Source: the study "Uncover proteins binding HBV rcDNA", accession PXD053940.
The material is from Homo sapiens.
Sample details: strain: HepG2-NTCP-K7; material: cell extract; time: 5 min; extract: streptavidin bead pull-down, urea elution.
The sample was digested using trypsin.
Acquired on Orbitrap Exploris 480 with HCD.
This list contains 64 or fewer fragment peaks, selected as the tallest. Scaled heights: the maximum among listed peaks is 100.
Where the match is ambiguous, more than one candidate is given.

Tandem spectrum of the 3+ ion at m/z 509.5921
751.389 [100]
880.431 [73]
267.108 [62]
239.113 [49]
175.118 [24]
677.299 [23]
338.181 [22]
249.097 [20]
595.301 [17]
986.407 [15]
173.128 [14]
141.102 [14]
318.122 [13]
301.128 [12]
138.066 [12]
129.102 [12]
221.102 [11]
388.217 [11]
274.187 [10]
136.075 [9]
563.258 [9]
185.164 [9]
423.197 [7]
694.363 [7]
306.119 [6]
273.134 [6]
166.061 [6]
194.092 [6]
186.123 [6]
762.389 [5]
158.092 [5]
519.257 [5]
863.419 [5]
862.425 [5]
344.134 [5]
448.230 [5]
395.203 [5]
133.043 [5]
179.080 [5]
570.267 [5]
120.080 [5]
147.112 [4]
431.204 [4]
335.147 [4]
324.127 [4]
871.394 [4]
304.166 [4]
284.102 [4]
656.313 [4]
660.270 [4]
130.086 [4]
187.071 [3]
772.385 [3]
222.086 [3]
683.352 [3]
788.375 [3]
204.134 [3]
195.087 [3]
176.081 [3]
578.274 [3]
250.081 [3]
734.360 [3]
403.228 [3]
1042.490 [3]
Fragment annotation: 147.112 -> y1 +K, 204.134 -> y2 +G, 388.217 -> y4 +PS, 519.257 -> y5 +M, 656.313 -> y6 +H, 1042.490 -> y10, 772.385 -> b7, 570.267 -> b10++ +VHM, 129.102 -> y1-H2O, 130.086 -> y1-NH3, 186.123 -> y2-H2O
Potential peptides:
  K(cam)GEITGEVHMPSGK, probability 0.20
  (cam)-KGEITGEVHMPSGK, probability 0.15
Precursor neutral mass: 1525.754 Da